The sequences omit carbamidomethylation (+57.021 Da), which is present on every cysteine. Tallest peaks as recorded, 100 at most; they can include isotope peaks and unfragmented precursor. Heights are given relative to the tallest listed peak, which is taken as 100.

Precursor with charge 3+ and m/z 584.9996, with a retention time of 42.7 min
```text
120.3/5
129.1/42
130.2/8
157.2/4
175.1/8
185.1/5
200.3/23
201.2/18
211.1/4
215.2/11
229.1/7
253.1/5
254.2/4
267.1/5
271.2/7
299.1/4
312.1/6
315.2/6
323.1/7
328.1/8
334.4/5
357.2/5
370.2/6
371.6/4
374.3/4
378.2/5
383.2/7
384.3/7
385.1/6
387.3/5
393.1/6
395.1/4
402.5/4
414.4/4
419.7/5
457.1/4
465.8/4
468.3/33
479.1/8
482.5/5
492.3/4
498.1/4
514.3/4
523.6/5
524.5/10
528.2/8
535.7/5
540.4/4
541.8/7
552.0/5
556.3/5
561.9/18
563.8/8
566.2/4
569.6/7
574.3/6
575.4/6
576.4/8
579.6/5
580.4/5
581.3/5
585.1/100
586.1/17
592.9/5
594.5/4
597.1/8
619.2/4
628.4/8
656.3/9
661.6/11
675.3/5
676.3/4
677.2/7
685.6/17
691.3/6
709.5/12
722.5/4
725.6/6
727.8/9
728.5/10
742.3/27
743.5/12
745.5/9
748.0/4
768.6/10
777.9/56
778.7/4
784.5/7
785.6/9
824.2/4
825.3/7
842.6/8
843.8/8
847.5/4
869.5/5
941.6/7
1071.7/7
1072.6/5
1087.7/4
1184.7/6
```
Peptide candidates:
  AKALNALDSCKLPRPV, 99%
Modifications: only the fixed ones
Molecular formula: C76H133N23O22S
Monoisotopic mass: 1751.9716 Da
Mass error: +3.0 ppm
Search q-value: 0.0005
Measured neutral mass: 1751.977 Da
Order taken from the database: A1-K2, P13-R14, P15-V16
What each peak is: 777.9: y_14^2+, 468.3: y_4, 742.3: y_13^2+, 200.3: b_2, 685.6: y_12^2+, 709.5: y_6, 215.2: y_2, 479.1: y_8^2+, 628.4: y_11^2+, 1071.7: y_9, 384.3: b_4, 271.2: b_3, 1184.7: y_10, 581.3: y_5, 1072.6: y_9 13C, 869.5: y_7, 592.9: y_10^2+, 498.1: b_5

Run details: The sample originates from Methylorubrum extorquens PA1. Experimental condition: strain: PA1; material: bacterial cells. The proteins were cleaved with trypsin. Measured on Orbitrap Fusion (HCD). The fragment scans are low resolution (about ±0.5 m/z).